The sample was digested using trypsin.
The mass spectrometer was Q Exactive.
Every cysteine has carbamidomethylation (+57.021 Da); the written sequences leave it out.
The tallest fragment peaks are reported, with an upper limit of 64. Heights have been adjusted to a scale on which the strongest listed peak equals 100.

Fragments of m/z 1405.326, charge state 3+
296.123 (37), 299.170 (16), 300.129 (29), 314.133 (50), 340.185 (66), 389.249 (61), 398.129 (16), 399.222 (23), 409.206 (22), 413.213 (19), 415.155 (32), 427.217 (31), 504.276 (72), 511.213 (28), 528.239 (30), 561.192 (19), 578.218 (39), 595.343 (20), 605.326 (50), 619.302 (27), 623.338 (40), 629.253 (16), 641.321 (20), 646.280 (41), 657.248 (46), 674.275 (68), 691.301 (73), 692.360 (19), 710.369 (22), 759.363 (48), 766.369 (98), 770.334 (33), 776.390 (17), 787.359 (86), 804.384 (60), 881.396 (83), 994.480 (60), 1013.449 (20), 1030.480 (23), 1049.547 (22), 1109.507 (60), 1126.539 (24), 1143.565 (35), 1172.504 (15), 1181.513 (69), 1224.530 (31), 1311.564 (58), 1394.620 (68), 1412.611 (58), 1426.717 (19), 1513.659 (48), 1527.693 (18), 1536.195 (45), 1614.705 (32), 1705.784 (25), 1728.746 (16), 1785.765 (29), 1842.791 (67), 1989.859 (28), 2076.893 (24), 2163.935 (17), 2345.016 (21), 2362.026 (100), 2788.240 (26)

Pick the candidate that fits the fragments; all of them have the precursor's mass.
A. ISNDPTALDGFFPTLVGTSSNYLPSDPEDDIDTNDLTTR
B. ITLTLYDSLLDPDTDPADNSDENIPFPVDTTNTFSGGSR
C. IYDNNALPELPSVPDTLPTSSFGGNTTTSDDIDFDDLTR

Answer: C
Matched fragment ions of the b and y series: 1 for A, 0 for B and 29 for C.

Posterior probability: 99%
Peaks accounted for: y22 at 2362.026, y6 at 766.369, b7-NH3 at 787.359, y7 at 881.396, b6 at 691.301, y4 at 504.276, y22 2+ at 1181.513, b6-NH3 at 674.275, y26 2+ at 1394.620, y17 at 1842.791, internal-LPE at 340.185, y3 at 389.249, y9 at 1109.507, y8 at 994.480, b7 at 804.384, y11 at 1311.564, y12 at 1412.611, internal-PDT at 314.133, y13 at 1513.659, y29 2+ at 1536.195, internal-PELPSV at 623.338, internal-PDT-H2O at 296.123, b10 at 1143.565, internal-DNNA at 415.155, y14 at 1614.705, y10 at 1224.530, internal-ELPS at 427.217, y16 at 1785.765, internal-NNA at 300.129, y18 at 1989.859, y5 at 619.302, y26 at 2788.240, y32 2+ at 1705.784, y19 at 2076.893, b10-NH3 at 1126.539, b9 at 1030.480, internal-LPTS at 399.222, b9-NH3 at 1013.449, b13 at 1426.717, internal-NNAL at 413.213, y29-NH3 2+ at 1527.693, y20 at 2163.935, a7 at 776.390, y15 at 1728.746, internal-NAL at 299.170, y22-H2O 2+ at 1172.504